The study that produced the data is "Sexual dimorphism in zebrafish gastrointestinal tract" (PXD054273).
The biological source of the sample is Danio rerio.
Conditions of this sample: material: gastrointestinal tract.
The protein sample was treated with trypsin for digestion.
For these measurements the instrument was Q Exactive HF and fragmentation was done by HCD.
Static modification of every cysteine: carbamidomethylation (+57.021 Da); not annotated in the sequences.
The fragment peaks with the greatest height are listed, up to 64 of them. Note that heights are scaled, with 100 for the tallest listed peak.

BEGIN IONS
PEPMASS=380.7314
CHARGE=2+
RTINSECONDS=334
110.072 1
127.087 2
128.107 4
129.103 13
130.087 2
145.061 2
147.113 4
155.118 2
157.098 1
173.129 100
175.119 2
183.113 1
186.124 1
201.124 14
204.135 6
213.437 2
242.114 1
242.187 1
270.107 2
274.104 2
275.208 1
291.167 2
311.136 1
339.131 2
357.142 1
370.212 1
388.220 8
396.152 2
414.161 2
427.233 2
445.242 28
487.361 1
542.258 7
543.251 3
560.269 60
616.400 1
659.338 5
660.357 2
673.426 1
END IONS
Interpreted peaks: 147.113 = y1+ +K | 275.208 = y2+ +K | 487.361 = y4+ +VL | 616.400 = y5+ +E | 673.426 = y6+ +G | 145.061 = b2+ +SG | 274.104 = b3+ +E | 129.103 = y1-H2O+ | 130.087 = y1-NH3+
Leading candidate: SGEVLKK
Posterior probability: 90%
Modifications: none
Formula: C33H61N9O11
Explained intensity: 10%
Bond coverage: 5 of 6
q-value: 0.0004
Neutral mass: 759.448 Da
Looks chimeric with: TVDGPSGK, 2+, precursor 380.70. Ions: 201.124 = b2+ | 204.135 = y2+ | 291.167 = y3+ | 388.220 = y4+ | 445.242 = y5+ | 560.269 = y6+ | 659.338 = y7+